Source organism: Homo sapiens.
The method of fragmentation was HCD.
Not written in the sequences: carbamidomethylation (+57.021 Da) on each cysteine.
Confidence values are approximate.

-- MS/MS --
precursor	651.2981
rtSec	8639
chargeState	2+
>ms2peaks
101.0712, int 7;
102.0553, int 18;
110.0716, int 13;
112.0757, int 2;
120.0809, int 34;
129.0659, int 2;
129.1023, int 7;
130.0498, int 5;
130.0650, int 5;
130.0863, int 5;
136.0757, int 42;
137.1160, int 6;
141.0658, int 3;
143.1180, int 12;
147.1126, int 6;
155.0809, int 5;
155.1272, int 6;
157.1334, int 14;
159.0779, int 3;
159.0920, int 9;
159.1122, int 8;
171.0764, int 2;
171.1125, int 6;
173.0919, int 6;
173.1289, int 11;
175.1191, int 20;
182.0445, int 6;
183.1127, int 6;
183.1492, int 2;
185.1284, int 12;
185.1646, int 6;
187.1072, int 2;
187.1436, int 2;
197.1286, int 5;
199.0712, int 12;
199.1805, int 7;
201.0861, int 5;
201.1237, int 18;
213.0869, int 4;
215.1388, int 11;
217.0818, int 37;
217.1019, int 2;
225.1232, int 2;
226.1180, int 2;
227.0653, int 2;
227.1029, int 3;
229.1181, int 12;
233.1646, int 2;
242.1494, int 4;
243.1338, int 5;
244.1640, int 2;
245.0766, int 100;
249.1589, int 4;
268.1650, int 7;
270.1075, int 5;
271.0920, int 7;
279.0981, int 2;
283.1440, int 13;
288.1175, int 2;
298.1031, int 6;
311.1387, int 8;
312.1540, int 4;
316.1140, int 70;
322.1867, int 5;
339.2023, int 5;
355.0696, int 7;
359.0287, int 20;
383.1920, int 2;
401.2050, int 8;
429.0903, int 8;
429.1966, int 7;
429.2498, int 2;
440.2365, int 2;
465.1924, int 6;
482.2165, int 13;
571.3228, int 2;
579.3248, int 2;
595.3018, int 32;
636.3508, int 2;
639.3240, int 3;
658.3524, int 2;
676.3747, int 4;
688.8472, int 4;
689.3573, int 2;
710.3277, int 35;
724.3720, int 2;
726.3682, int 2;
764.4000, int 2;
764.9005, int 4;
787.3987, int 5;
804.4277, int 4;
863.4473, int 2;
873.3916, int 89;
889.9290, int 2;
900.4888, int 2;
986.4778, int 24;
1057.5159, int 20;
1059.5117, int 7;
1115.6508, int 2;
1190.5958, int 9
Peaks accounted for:
* 245.0766 = b2
* 873.3916 = y6
* 316.1140 = b3
* 136.0757 = Imm-Y
* 217.0818 = a2
* 710.3277 = y5
* 120.0809 = Imm-F
* 595.3018 = y4
* 986.4778 = y7
* 1057.5159 = y8
* 175.1191 = y1
* 201.1237 = int(DI-CO)
* 102.0553 = Imm-E
* 157.1334 = int(AL-CO)
* 482.2165 = y3
* 185.1284 = int(AL)
* 229.1181 = int(DI)
* 401.2050 = a4
* 429.1966 = b4
* 173.0919 = int(EA-CO)
* 298.1031 = b3-H2O
* 465.1924 = y3-NH3
* 322.1867 = y2
* 201.0861 = int(EA)
* 288.1175 = a3
* 279.0981 = int(YD)
* 227.0653 = b2-H2O
Ranked matches:
1. N[Deamidated]EALYDICFR - 0.99
Monoisotopic mass: 1300.5758 Da
Precursor mass error: +4.5 ppm
Explained intensity: 63%
Backbone bonds with an ion: 8 of 9
Neutral mass: 1300.582 Da
Order not shown by the fragments: N1-E2